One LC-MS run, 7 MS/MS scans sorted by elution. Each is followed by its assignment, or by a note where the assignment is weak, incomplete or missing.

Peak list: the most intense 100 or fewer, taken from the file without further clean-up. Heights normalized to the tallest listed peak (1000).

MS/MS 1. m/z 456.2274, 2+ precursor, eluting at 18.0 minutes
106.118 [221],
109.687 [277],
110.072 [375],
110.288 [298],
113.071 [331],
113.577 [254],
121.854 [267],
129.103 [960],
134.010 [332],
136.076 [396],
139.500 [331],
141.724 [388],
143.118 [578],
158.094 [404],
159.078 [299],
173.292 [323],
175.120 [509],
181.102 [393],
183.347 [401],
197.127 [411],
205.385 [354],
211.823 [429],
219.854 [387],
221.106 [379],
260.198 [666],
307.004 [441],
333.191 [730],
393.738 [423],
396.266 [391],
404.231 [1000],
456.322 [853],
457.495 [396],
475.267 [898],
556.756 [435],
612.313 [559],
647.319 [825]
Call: unassigned
Neutral mass: 910.440 Da

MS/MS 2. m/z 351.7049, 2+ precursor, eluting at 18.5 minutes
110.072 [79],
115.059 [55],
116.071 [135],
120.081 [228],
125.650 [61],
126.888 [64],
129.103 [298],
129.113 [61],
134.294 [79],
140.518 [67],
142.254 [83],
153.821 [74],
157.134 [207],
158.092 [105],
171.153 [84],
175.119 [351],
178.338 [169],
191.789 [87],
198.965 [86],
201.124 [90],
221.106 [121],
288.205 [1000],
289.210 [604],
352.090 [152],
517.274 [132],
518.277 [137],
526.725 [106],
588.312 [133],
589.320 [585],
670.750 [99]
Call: unidentified
Neutral mass: 701.395 Da

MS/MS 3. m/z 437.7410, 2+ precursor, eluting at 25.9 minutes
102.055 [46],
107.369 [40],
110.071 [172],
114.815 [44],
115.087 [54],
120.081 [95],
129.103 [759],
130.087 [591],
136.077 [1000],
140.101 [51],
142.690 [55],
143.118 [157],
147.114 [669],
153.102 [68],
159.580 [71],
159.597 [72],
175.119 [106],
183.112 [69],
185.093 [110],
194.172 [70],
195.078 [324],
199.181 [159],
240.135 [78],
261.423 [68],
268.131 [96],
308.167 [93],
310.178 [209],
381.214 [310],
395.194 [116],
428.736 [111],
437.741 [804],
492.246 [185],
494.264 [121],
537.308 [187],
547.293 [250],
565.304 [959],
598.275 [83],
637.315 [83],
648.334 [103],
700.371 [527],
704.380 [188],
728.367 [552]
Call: unassigned
Neutral mass: 873.467 Da

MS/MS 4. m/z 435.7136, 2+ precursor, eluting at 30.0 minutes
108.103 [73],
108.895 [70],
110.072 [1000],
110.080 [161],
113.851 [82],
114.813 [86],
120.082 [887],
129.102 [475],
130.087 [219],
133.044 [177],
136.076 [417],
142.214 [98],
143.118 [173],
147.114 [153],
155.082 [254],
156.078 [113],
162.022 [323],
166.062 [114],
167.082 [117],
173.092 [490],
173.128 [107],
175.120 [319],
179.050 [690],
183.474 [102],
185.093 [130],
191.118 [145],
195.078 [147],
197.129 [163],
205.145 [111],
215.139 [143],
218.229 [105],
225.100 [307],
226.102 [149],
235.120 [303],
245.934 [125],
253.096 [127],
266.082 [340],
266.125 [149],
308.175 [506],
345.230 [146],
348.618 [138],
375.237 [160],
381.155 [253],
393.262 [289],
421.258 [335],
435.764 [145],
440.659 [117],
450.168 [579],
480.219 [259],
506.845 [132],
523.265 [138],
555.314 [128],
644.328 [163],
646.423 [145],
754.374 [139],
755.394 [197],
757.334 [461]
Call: no peptide assigned
Neutral mass: 869.413 Da

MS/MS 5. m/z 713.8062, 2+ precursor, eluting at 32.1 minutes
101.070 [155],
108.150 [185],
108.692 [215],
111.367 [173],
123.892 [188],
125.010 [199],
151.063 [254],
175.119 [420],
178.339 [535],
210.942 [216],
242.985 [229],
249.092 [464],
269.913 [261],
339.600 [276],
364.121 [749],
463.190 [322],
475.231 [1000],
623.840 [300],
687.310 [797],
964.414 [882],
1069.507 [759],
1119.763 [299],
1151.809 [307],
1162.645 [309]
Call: no peptide assigned
Neutral mass: 1425.598 Da

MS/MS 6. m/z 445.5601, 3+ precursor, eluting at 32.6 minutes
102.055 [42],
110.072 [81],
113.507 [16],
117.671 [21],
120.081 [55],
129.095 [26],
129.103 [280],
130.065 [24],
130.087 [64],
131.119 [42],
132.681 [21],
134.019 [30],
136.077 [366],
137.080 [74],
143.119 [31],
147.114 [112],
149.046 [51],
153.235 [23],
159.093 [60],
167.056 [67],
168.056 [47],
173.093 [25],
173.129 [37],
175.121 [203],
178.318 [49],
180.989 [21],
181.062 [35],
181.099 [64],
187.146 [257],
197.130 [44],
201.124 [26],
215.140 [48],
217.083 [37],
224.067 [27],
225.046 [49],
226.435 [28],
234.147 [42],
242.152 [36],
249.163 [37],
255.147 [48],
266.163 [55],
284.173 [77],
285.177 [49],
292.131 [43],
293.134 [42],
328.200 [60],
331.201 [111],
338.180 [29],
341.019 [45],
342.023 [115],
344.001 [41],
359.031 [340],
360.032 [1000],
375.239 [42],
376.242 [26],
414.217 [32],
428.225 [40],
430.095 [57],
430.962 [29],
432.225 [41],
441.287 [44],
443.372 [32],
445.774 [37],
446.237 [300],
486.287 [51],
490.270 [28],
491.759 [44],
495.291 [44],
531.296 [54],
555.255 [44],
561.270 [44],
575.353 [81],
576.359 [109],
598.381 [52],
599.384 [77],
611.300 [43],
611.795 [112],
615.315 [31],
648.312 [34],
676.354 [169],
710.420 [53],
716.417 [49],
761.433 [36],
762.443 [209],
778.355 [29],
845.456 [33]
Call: no reliable match
Neutral mass: 1333.658 Da

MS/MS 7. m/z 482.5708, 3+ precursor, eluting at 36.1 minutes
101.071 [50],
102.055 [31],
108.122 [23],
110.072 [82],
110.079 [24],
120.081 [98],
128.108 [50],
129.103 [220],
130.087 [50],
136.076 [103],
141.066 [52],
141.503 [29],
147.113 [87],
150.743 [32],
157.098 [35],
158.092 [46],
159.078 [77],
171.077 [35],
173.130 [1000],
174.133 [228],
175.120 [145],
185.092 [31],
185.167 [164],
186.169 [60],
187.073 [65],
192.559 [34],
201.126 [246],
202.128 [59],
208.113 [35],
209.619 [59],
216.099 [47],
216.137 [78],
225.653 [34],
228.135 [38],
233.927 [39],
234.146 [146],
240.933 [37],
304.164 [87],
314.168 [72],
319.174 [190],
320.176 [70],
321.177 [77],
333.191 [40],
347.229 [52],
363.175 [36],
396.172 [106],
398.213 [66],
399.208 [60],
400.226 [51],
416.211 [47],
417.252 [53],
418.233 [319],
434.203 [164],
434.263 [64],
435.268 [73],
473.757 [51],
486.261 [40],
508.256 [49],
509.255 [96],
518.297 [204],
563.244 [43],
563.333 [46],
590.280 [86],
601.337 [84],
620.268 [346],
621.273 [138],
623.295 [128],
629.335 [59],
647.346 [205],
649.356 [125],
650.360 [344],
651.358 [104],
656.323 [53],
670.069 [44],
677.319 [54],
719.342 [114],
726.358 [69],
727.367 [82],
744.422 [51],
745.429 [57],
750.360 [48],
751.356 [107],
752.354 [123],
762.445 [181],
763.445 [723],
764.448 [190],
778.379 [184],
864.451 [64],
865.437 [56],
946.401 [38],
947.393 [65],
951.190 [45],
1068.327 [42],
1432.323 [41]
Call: unidentified
Neutral mass: 1444.691 Da

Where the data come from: The material is from Homo sapiens. The sample: strain: RKO; material: cell lysate; health: colorectal cancer; treatment: glyceraldehyde 3-phosphate. Proteolysis was carried out with trypsin. Tandem mass spectra were obtained on Orbitrap Fusion Lumos by means of HCD fragmentation.